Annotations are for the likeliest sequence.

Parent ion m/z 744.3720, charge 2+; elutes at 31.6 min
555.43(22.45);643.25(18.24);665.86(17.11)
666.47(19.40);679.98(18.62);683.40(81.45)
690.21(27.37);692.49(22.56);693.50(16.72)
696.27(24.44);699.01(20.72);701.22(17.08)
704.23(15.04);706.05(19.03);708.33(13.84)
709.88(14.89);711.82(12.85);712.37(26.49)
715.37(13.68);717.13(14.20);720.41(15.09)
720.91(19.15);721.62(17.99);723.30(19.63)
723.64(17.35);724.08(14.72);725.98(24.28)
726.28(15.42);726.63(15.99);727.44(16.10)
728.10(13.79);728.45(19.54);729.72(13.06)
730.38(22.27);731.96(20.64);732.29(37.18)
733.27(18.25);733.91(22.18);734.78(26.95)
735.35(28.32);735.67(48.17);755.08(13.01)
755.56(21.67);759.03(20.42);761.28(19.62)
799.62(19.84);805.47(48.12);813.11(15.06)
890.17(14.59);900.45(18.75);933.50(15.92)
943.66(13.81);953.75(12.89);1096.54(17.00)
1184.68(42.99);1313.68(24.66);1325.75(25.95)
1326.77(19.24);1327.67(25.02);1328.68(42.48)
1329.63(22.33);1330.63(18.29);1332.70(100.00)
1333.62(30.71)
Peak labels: 708.33 = y6 | 805.47 = y7 | 933.50 = y8 | 1096.54 = y9 | 555.43 = b2 | 683.40 = b3 | 1184.68 = b8 | 1313.68 = b9 | 666.47 = b3-NH3 | 735.67 = p-H2O(2+)
Proposed peptide: [TMTpro]-SYQPSSTEER [confident, 98%]
PTMs: a TMTpro tag on the N-terminus
Theoretical neutral mass: 1486.7224 Da
Error: +4.7 ppm
Bond coverage: 6 of 9
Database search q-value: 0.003
Termini: one end was not made by the enzyme

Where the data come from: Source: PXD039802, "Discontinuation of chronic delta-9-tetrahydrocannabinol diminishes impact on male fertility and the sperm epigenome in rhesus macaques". The specimen is from Macaca mulatta. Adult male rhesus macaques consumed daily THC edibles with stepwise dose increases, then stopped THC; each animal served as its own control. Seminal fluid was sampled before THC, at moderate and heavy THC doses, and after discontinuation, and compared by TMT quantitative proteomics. Sample conditions: run type: fraction series; material: seminal fluid; mixed conditions: pre-THC, moderate THC, heavy THC and post-discontinuation samples plus pooled reference. Digest: trypsin. The spectra were recorded on Orbitrap Fusion. Low-resolution MS/MS; allow 0.5 m/z on fragment masses.